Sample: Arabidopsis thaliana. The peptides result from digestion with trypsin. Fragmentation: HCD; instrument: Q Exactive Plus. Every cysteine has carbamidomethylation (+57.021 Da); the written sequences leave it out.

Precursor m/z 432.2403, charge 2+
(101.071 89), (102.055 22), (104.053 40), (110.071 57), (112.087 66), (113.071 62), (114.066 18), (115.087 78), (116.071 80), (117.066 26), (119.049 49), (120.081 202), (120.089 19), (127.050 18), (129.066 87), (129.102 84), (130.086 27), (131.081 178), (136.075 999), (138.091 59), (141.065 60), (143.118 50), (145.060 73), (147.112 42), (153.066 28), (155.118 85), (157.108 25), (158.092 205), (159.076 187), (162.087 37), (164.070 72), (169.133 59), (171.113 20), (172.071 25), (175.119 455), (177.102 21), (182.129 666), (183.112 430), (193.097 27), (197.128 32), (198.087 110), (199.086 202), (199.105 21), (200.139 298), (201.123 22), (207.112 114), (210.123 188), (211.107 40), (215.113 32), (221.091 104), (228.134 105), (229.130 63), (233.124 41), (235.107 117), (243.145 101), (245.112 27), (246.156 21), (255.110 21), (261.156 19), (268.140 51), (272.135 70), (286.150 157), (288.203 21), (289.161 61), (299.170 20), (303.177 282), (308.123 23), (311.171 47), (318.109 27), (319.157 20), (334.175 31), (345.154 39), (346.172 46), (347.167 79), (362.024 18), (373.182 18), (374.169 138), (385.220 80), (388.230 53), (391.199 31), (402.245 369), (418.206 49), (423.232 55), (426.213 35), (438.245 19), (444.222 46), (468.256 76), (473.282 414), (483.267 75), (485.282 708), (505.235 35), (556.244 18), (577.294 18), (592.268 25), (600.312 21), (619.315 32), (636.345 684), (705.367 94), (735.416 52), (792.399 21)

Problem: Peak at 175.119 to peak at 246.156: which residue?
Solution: The gap comes to 71.037. The residue that fits is alanine (A), residue mass 71.037.

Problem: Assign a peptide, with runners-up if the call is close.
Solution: QVYAVGAR
Certainty: confident, 99%
Other contenders: none close

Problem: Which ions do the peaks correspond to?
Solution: 175.119 = y1 +R, 246.156 = y2 +A, 303.177 = y3 +G, 402.245 = y4 +V, 473.282 = y5 +A, 636.345 = y6 +Y, 735.416 = y7 +V, 228.134 = b2 +QV, 391.199 = b3 +Y, 157.108 = y1-18, 158.092 = y1-17, 229.130 = y2-17, 286.150 = y3-17, 385.220 = y4-17, 619.315 = y6-17, 210.123 = b2-18, 211.107 = b2-17, 373.182 = b3-18, 374.169 = b3-17, 444.222 = b4-18, 600.312 = b6-18, 101.071 = a1, 200.139 = a2, 423.232 = p-18^2, 129.066 = internal GA, 143.118 = internal AV-28, 171.113 = internal AV, 207.112 = internal YA-28, 235.107 = internal YA, 299.170 = internal AVGA, 334.175 = internal VYA, 112.087 = Imm-R-17, 136.075 = Imm-Y